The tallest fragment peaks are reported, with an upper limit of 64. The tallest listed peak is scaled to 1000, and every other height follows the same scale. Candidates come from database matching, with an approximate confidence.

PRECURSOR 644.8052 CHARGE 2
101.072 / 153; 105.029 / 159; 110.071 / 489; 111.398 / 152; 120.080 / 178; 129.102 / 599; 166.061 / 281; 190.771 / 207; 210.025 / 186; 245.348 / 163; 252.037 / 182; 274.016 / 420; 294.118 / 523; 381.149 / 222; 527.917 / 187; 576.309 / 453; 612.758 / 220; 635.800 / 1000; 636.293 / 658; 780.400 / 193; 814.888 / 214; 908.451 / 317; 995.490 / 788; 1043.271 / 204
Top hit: [Formyl]-HQSQGFGSTGVR
P(correct): 40%
Not ruled out: anything else [60%]
Explained peaks: {"immonium Q": 101.072, "immonium H": 110.071, "immonium F": 120.080, "b(1)+": 166.061, "b(2)+": 294.118, "b(3)+": 381.149, "y(6)+": 576.309, "precursor-H2O++": 635.800, "precursor-NH3++": 636.293, "y(8)+": 780.400, "y(9)+": 908.451, "y(10)+": 995.490}

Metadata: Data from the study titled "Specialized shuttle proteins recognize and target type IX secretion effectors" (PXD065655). Material from Flavobacterium johnsoniae was analysed. Recorded for this sample: strain: CJ1827 (streptomycin-resistant derivative of ATCC 17061); material: cell lysate; medium: Casitone Yeast Extract (CYE); extract: anti-GFP co-immunoprecipitation after DSSO cross-linking. Enzyme: trypsin. Run on Q Exactive Plus. Processing: isotope clusters collapsed and converted to charge 1; other peaks left as measured.